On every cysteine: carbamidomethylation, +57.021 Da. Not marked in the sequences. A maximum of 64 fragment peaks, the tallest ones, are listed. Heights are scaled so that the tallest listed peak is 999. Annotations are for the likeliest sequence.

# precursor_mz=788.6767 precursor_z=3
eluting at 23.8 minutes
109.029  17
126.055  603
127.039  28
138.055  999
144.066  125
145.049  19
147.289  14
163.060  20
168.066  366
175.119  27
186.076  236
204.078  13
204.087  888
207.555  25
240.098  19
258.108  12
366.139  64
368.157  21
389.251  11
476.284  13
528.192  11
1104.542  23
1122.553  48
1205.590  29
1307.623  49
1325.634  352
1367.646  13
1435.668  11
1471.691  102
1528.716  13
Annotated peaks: 175.119 (y1), 389.251 (y3), 476.284 (y4), 258.108 (b2), 240.098 (b2-H2O), 368.157 (b3-H2O), 138.055 (HexNAc fragment), 144.066 (HexNAc fragment), 168.066 (HexNAc-2H2O), 186.076 (HexNAc-H2O), 204.087 (HexNAc), 366.139 (HexHexNAc), 528.192 (Hex2HexNAc), 1122.553 (Y0), 1325.634 (Y1), 1471.691 (Y1+Fuc), 1528.716 (Y2)
First choice: EQQFN[+1241.4545]STIR
P(correct): 90%
Mods: an N-glycan of composition HexNAc3Hex3Fuc1 on N5
Mass error: +3.1 ppm
Explained intensity: 79%
Cleavages seen: 4 of 8

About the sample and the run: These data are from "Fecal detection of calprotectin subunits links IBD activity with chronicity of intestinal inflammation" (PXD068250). The biological source of the sample is Homo sapiens. Protease: trypsin. The measurements used Orbitrap Eclipse as the mass spectrometer and HCD for fragmentation.